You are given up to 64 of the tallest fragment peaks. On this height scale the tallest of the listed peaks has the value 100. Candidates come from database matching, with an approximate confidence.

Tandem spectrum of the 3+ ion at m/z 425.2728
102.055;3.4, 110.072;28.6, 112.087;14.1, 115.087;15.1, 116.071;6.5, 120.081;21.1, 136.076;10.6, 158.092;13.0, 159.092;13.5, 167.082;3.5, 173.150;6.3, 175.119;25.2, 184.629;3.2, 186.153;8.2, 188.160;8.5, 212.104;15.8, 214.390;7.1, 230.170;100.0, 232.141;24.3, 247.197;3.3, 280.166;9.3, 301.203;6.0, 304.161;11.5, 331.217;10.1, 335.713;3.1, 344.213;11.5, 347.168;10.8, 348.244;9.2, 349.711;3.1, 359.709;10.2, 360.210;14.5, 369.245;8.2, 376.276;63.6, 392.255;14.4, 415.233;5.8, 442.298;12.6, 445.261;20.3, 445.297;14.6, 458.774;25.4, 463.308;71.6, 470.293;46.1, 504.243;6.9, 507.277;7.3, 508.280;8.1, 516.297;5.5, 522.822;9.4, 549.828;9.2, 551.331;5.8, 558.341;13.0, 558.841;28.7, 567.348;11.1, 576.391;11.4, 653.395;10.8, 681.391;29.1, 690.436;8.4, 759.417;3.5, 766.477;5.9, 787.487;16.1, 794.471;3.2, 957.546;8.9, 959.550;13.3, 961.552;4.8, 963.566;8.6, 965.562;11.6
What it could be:
* [+229.1629]-TRPNLSK[+229.1629] - secure, 99%
Modified residues: a TMT 6/10/11-plex tag on the N-terminus and a TMT 6/10/11-plex tag on K7; Calculated mass: 1272.7920 Da; Mass error: +3.6 ppm; Explained intensity: 42%; Bonds covered: 6 of 6; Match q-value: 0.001; Species: Mus musculus; Order taken from the database: none
Peaks accounted for:
102.055;3.4 "?", 110.072;28.6 "?", 112.087;14.1 "imm(R-NH3)", 115.087;15.1 "?", 116.071;6.5 "?", 120.081;21.1 "?", 136.076;10.6 "?", 158.092;13.0 "?", 159.092;13.5 "?", 167.082;3.5 "?", 173.150;6.3 "?", 175.119;25.2 "?", 184.629;3.2 "?", 186.153;8.2 "?", 188.160;8.5 "?", 212.104;15.8 "?", 214.390;7.1 "?", 230.170;100.0 "intact tag", 232.141;24.3 "?", 247.197;3.3 "?", 280.166;9.3 "?", 301.203;6.0 "?", 304.161;11.5 "?", 331.217;10.1 "b_1+", 335.713;3.1 "?", 344.213;11.5 "?", 347.168;10.8 "?", 348.244;9.2 "?", 349.711;3.1 "b_4++", 359.709;10.2 "?", 360.210;14.5 "?", 369.245;8.2 "?", 376.276;63.6 "y_1+", 392.255;14.4 "?", 415.233;5.8 "?", 442.298;12.6 "?", 445.261;20.3 "?", 445.297;14.6 "y_2-H2O+", 458.774;25.4 "?", 463.308;71.6 "y_2+", 470.293;46.1 "b_2-NH3+", 504.243;6.9 "?", 507.277;7.3 "?", 508.280;8.1 "?", 516.297;5.5 "?", 522.822;9.4 "?", 549.828;9.2 "?", 551.331;5.8 "?", 558.341;13.0 "?", 558.841;28.7 "?", 567.348;11.1 "b_3-NH3+", 576.391;11.4 "y_3+", 653.395;10.8 "?", 681.391;29.1 "b_4-NH3+", 690.436;8.4 "y_4+", 759.417;3.5 "?", 766.477;5.9 "?", 787.487;16.1 "y_5+", 794.471;3.2 "b_5-NH3+", 957.546;8.9 "?", 959.550;13.3 "?", 961.552;4.8 "?", 963.566;8.6 "?", 965.562;11.6 "?"

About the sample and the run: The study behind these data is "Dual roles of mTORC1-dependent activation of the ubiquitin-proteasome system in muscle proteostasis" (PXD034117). The sample derives from Mus musculus. Proteins were subjected to digestion with trypsin. Spectrometer: Q Exactive HF.